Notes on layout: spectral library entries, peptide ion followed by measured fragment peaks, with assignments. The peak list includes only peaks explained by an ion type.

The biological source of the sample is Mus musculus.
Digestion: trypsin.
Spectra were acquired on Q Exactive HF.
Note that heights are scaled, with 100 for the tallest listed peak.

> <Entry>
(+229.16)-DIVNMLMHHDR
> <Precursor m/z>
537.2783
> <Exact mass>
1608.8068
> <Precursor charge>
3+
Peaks
104.053|36[imm(M)] 110.072|74[imm(H)] 112.088|2[imm(R-NH3)] 158.093|3[y1-NH3] 175.119|52[y1] 214.107|3[y3++] 214.119|2[int(VN)] 230.170|33[whole tag]
241.112|4[int(MH-CO)] 247.131|1[int(HH-CO)] 253.093|16[int(HD)] 269.107|8[int(MH)] 273.120|4[y2-NH3] 275.126|13[int(HH)] 282.636|12[y4++] 290.146|12[y2]
345.197|54[b1] 359.176|1[int(NML)] 382.191|4[int(LMH)] 390.153|4[int(HHD)] 406.166|6[int(MHH)] 410.179|15[y3-NH3] 427.205|31[y3] 430.287|28[a2]
458.282|60[b2] 529.354|13[a3] 539.339|24[b3-H2O] 547.239|6[y4-NH3] 557.350|54[b3] 564.264|25[y4] 643.399|15[a4] 671.393|100[b4]
695.306|26[y5] 774.440|11[a5] 802.434|25[b5] 915.516|7[b6] 939.427|1[y7] 1053.473|2[y8]
END
ID confidence: almost certain, 99%

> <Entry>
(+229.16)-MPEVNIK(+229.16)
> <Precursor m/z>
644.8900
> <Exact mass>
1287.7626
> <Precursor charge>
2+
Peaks
102.055|3[imm(E)] 230.170|100[whole tag] 326.171|5[int(PEV)] 333.216|21[a1] 361.211|21[b1] 376.276|28[y1] 440.214|7[int(PEVN)] 489.361|9[y2]
553.299|2[int(PEVNI)] 559.313|2[a3] 587.306|8[b3] 603.404|10[y3] 658.382|2[a4] 686.377|3[b4] 702.473|8[y4] 800.418|6[b5]
831.516|3[y5] 911.537|1[y6-NH3] 928.568|20[y6]
END
ID confidence: almost certain, 99%

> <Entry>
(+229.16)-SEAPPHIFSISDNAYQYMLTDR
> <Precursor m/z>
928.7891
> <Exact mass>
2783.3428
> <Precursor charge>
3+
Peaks
101.072|7[imm(Q)] 102.056|3[imm(E)] 110.072|27[imm(H)] 120.081|13[imm(F)] 136.076|11[imm(Y)] 158.093|3[y1-NH3] 175.119|22[y1] 230.170|48[whole tag]
317.202|3[b1] 388.147|3[int(SDNA)] 418.250|4[a2] 424.727|44[b6++] 446.245|14[b2] 481.270|8[b7++] 489.286|5[a3] 499.271|3[b3-H2O]
504.278|3[y4] 517.283|100[b3] 554.806|2[b8++] 586.341|13[a4] 589.313|5[b9-H2O++] 614.335|15[b4] 820.453|5[a6] 848.449|8[b6]
1089.505|2[y8] 1160.544|5[y9] 1274.589|8[y10] 1389.604|3[y11] 1476.636|3[y12] 1477.652|4[y12 13C]
END
ID confidence: almost certain, 99%

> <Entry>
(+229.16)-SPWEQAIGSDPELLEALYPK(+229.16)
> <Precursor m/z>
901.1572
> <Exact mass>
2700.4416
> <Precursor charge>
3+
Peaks
101.071|2[imm(Q)] 102.055|3[imm(E)] 136.076|5[imm(Y)] 157.134|2[int(AI-CO)] 185.092|1[int(DP-CO)] 185.129|2[int(AI)] 199.108|9[int(PE-CO)] 199.181|3[int(LL-CO)]
201.087|3[int(EA)] 213.087|2[int(DP)] 215.139|2[int(EL-CO)] 227.103|32[int(PE)] 227.176|3[int(LL)] 230.170|22[whole tag] 240.098|1[int(EQ-H2O)] 243.134|7[int(EL)]
258.108|1[int(EQ)] 284.139|2[int(PW)] 289.208|2[a1] 296.160|1[int(LEA-H2O)] 314.171|3[int(LEA)] 317.202|8[b1] 340.187|16[int(PEL)] 342.129|5[int(DPE)]
356.218|1[int(ELL)] 357.141|2[int(GSDP)] 373.172|3[int(IGSD)] 376.276|28[y1] 386.260|1[a2] 413.182|2[int(PWE)] 429.161|1[int(SDPE)] 453.271|2[int(PELL)]
455.215|2[int(DPEL)] 473.329|100[y2] 541.240|2[int(PWEQ)] 572.339|2[a3] 582.312|2[int(PELLE)] 600.333|8[b3] 612.278|3[int(PWEQA)] 618.382|3[y3-H2O]
619.372|1[y3-NH3] 636.392|21[y3] 701.383|2[a4] 725.362|1[int(PWEQAI)] 729.378|14[b4] 749.477|6[y4] 820.514|5[y5] 829.444|3[a5]
857.436|19[b5] 910.458|1[b6-H2O] 911.453|1[b6-NH3] 928.474|34[b6] 949.558|3[y6] 1013.563|3[a7] 1041.558|22[b7] 1098.580|6[b8]
1167.599|2[b9-H2O] 1185.614|5[b9] 1282.631|2[b10-H2O] 1300.638|24[b10] 1498.733|1[a12] 1526.738|3[b12]
END
ID confidence: almost certain, 99%

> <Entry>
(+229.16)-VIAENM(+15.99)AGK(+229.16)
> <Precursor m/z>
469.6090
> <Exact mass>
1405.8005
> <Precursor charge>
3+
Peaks
102.056|13[imm(E)] 185.129|1[int(IA)] 201.087|3[int(AE)] 226.083|8[int(EN-H2O)] 230.170|68[whole tag] 244.093|3[int(EN)] 262.086|2[int(NM(+15.99))] 301.244|23[a1]
329.239|56[b1] 376.276|31[y1] 414.329|7[a2] 433.298|100[y2] 442.323|63[b2] 485.365|6[a3] 486.324|3[y3-H2O] 504.335|53[y3]
513.361|64[b3] 587.371|3[y4-CH4SO] 614.410|12[a4] 642.403|59[b4] 728.451|7[a5] 738.435|3[b5-H2O] 739.420|7[b5-NH3] 756.446|34[b5]
END
ID confidence: almost certain, 99%